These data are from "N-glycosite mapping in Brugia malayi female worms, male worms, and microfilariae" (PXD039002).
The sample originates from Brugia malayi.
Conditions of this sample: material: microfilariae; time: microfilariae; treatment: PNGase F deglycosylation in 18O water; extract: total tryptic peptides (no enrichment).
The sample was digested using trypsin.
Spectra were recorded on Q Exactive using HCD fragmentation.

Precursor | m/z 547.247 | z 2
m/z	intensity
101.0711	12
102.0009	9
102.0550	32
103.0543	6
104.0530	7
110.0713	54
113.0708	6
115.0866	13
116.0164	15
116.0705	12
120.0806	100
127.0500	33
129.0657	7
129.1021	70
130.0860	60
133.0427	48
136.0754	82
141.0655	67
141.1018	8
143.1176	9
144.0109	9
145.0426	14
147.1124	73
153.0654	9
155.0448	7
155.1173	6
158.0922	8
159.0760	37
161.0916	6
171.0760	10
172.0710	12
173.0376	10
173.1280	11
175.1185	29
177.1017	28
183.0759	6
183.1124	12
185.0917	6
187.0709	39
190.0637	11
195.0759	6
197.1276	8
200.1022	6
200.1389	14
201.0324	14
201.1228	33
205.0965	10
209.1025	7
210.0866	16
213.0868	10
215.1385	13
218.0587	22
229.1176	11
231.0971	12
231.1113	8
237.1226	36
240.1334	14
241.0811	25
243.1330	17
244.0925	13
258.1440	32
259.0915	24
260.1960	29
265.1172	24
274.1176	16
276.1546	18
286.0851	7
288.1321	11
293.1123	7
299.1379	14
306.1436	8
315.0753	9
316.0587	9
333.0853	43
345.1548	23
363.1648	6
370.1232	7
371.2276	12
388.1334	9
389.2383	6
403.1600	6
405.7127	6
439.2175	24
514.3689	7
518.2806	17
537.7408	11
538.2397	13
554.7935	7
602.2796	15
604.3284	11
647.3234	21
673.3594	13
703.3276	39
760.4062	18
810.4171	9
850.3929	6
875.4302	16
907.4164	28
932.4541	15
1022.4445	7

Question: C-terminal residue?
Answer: Lysine (K).

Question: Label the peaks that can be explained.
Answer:
y1 147.1124
y2 276.1546
y3 439.2175
y4 602.2796
y5 703.3276
y6 850.3929
y7 907.4164
y8 1022.4445
b2 187.0709
b3 244.0925
y1-H2O 129.1021
y1-NH3 130.0860
y2-H2O 258.1440
a2 159.0760
precursor-H2O++ 538.2397
int. GFT-H2O 288.1321
int. GFT 306.1436
imm(E) 102.0550
imm(F) 120.0806
imm(Y) 136.0754

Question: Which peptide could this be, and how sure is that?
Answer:
#1 ADGFTYYEK	99%

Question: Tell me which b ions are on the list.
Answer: b2 and b3.